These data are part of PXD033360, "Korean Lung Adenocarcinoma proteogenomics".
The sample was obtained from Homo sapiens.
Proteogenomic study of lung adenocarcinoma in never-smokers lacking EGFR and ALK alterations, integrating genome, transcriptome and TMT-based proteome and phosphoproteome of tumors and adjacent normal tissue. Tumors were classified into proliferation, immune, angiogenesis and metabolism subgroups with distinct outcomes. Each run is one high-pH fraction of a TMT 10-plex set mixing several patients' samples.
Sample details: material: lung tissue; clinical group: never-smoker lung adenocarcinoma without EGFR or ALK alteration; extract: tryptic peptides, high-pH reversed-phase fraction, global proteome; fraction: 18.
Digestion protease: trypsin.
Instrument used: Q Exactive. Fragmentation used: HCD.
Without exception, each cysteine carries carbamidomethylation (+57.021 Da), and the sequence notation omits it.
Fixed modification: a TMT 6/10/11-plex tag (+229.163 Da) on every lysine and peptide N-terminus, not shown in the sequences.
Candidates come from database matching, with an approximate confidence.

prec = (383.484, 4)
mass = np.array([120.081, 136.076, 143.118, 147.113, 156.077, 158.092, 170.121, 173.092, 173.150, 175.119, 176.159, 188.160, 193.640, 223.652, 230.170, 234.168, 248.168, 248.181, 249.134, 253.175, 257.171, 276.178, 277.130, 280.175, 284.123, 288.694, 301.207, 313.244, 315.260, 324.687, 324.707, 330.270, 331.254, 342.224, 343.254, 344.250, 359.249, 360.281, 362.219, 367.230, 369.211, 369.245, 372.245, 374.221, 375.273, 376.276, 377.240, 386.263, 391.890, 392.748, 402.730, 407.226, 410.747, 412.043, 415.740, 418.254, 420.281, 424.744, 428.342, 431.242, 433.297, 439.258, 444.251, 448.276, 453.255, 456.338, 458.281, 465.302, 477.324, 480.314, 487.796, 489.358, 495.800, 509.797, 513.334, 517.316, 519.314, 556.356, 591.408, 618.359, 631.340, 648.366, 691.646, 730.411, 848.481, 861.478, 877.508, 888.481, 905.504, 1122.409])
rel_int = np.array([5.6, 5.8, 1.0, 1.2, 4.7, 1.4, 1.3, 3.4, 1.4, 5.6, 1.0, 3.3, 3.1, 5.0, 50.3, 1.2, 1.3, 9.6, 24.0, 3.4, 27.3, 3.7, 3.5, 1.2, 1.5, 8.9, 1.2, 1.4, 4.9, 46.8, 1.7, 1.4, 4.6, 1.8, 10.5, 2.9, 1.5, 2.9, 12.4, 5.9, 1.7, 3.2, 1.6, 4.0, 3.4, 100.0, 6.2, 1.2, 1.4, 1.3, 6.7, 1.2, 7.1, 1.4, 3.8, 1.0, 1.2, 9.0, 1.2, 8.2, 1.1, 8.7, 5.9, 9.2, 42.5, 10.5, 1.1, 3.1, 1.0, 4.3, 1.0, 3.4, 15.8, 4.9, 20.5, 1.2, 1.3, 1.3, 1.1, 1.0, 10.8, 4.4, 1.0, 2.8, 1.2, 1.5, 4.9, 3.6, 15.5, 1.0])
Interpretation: RFDVTGIHK
Match probability: 99%
Elemental formula: C64[13C]8H117N17[15N]2O17 | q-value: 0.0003 | Taxon: Homo sapiens | Observed mass: 1529.907 Da | Stretches of unproven order: F2-D3
Identified fragments: 376.276 y(1), 230.170 tag ion, 324.687 b(3)(2+), 453.255 b(6)(2+), 257.171 y(2)(2+), 513.334 y(2), 905.504 b(6), 631.340 b(3)-NH3, 424.744 b(5)(2+), 444.251 b(6)-H2O(2+), 120.081 F immonium, 509.797 b(7)(2+), 877.508 a(6), 648.366 b(3), 374.221 b(4)(2+), 415.740 b(5)-H2O(2+), 888.481 b(6)-NH3, 193.640 b(1)(2+), 730.411 b(4)-NH3, 342.224 y(4)(2+), 359.249 y(1)-NH3, 392.748 y(5)(2+), 848.481 b(5)